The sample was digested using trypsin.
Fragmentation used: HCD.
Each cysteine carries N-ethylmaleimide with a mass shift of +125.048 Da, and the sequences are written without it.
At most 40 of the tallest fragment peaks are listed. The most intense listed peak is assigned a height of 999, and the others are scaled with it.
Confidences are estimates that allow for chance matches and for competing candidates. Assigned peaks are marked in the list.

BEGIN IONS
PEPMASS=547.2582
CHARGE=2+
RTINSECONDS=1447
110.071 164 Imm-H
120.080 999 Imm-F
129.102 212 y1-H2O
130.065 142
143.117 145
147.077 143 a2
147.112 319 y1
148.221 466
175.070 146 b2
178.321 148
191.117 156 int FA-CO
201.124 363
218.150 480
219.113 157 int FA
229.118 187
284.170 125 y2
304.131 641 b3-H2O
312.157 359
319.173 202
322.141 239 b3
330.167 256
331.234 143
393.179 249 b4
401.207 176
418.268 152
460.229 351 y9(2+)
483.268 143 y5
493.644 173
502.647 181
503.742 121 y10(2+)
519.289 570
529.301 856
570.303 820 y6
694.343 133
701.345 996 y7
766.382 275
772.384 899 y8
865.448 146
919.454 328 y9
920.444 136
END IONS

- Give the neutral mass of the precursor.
  1092.502 Da, the result of (m/z minus 1.00728) times 2.

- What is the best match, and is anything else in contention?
  SSFAMSAAGHK
Posterior probability: 99%

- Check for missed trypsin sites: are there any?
  Zero.

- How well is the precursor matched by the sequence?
  The computed m/z is 547.2584; the error is therefore -0.3 ppm.

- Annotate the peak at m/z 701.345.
  The signal at m/z 701.345 corresponds to y7, namely the last 7 residues (MSAAGHK), charge 1+.

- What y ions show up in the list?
  y1, y2, y5, y6, y7, y8, y9 and y10.